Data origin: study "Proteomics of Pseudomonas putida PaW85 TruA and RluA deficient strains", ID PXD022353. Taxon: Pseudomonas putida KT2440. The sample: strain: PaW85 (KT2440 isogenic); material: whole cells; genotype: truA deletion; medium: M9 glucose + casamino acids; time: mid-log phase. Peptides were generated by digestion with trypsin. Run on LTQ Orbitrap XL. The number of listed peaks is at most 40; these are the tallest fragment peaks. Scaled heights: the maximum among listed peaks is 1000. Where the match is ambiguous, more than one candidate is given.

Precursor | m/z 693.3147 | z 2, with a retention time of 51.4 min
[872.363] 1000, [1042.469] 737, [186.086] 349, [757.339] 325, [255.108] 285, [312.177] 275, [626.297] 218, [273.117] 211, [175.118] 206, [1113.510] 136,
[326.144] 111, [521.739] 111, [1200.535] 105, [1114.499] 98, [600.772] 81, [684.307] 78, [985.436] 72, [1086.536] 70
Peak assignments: y1 = 175.118 | b2 = 186.086 | b3-H2O = 255.108 | b3 = 273.117 | y2 = 312.177 | b4-H2O = 326.144 | y9++ = 521.739 | y11++ = 600.772 | y5 = 626.297 | prec-H2O++ = 684.307 | y6 = 757.339 | y7 = 872.363 | y9 = 1042.469 | y10 = 1113.510 | y11 = 1200.535
Peptide: ANSAGIDMANEHR - secure
Mods: none | Elemental formula: C54H88N20O21S | Monoisotopic mass: 1384.6154 Da | Explained intensity: 95% | Bonds covered: 8 of 12 | Source protein: Bifunctional protein PutA (putA, Q88D80) | Observed mass: 1384.615 Da